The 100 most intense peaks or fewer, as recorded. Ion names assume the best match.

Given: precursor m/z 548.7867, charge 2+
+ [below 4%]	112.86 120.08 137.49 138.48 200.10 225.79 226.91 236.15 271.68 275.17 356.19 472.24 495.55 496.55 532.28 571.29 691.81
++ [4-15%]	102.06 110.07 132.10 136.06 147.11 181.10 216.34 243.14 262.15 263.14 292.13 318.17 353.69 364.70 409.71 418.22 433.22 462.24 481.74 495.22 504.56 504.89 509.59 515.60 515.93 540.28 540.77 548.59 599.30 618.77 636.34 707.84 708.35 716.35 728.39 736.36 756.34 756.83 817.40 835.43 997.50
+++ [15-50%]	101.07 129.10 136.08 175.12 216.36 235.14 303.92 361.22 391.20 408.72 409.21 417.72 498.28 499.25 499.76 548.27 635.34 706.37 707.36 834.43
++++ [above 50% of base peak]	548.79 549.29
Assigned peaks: 175.12 y1; 262.15 y2; 361.22 y3; 498.28 y4; 635.34 y5; 318.17 y5++; 706.37 y6; 353.69 y6++; 834.43 y7; 417.72 y7++; 997.50 y8; 499.25 y8++; 263.14 b2; 391.20 b3; 462.24 b4; 599.30 b5; 736.36 b6; 408.72 y7-H2O++; 817.40 b7-H2O; 409.21 b7-H2O++; 235.14 a2; 548.79 precursor++; 200.10 internal QA; 292.13 internal YQ; 101.07 immonium Q; 110.07 immonium H; 136.08 immonium Y; 236.15 a2 isotope; 409.71 b7-H2O++ isotope; 418.22 y7++ isotope; 499.76 y8++ isotope; 549.29 precursor++ isotope; 636.34 y5 isotope; 835.43 y7 isotope
ID: VYQAHHVSR
P(correct): 99%
PTMs: none
Theoretical neutral mass: 1095.5574 Da
Precursor error: +1.3 ppm
Intensity explained: 71%
Bonds covered: 8 of 8
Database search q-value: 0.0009
Measured neutral mass: 1095.559 Da
Order taken from the database: none

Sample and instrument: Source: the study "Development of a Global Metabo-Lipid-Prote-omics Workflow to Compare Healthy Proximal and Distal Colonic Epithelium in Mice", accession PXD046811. Sample origin: Mus musculus. Recorded for this sample: genotype: wild type; health: healthy. Enzyme: trypsin. The instrument in this experiment was Q Exactive HF-X; ions were fragmented by HCD.